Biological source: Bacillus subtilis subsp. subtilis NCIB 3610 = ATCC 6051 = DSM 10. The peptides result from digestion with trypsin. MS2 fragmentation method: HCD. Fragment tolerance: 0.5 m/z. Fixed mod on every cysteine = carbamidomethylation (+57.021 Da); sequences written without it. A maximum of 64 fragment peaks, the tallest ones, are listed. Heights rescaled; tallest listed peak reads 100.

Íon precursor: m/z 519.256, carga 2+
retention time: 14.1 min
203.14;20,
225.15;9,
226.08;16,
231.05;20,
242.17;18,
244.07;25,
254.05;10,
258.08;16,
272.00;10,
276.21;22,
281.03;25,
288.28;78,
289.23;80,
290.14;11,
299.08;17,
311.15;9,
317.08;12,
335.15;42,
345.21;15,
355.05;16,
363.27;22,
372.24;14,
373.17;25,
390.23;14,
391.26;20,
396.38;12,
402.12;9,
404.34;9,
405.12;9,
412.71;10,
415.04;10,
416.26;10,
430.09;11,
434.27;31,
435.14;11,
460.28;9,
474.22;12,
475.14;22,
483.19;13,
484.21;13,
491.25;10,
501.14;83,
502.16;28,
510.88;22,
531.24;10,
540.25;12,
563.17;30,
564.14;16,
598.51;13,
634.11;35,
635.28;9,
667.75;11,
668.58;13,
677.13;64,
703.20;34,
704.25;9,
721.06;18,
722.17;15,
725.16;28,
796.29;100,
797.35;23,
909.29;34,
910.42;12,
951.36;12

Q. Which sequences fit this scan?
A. KIASTSDCR (98%)

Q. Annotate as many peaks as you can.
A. 225.15 is b2-17 | 242.17 is b2 | 317.08 is y2-18 | 335.15 is y2 | 363.27 is y6^2 | 483.19 is b5-18 | 484.21 is b5-17 | 501.14 is b5 | 502.16 is b5 isotope | 703.20 is b7 | 704.25 is b7 isotope | 725.16 is y6 | 796.29 is y7 | 797.35 is y7 isotope | 909.29 is y8 | 910.42 is y8 isotope

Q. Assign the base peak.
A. For m/z 796.29, the assignment is y7: the last 7 residues (ASTSDCR), charge 1+.

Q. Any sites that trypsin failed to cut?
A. Yes, 1: after K1.